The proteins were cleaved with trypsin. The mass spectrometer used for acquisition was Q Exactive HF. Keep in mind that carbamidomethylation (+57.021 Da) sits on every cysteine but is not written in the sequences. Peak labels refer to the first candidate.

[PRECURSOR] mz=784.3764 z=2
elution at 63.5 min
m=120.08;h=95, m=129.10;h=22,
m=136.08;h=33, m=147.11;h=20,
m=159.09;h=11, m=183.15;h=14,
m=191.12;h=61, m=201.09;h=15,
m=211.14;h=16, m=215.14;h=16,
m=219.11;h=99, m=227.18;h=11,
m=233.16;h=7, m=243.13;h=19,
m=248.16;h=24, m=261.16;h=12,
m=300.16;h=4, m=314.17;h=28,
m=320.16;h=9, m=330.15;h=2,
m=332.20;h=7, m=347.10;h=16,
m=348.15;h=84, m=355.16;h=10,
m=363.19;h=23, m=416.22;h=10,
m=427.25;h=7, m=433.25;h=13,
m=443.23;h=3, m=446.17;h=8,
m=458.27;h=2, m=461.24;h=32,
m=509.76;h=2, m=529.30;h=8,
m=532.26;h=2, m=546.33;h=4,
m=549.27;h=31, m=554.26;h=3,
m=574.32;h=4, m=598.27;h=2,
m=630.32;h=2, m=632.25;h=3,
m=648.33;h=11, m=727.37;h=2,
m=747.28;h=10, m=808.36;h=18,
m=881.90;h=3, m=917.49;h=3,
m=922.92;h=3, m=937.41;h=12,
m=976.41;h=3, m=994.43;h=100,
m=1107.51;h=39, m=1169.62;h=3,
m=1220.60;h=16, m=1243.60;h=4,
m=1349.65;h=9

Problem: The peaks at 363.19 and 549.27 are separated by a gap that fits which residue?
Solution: The interval measures 186.08 and matches tryptophan (W), residue mass 186.08.

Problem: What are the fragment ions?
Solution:
ion	m/z
y1	147.11
y2	248.16
y3	363.19
y4	549.27
y5	648.33
y6	808.36
y7	937.41
y8	994.43
y9	1107.51
y9^2+	554.26
y10	1220.60
y11	1349.65
b2	219.11
b3	348.15
b4	461.24
b5	574.32
y1-18	129.10
y8-18	976.41
b3-18	330.15
b4-18	443.23
a2	191.12
a3	320.16
a4	433.25
a5	546.33
internal-AE	201.09
internal-EL-28	215.14
internal-LL	227.18
internal-EL	243.13
internal-LGE	300.16
internal-AEL	314.17
internal-GEC	347.10
internal-AELL	427.25
internal-GECV	446.17
imm F	120.08
imm W	159.09

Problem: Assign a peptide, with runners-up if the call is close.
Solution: {"FAELLGECVWDTK": 0.99}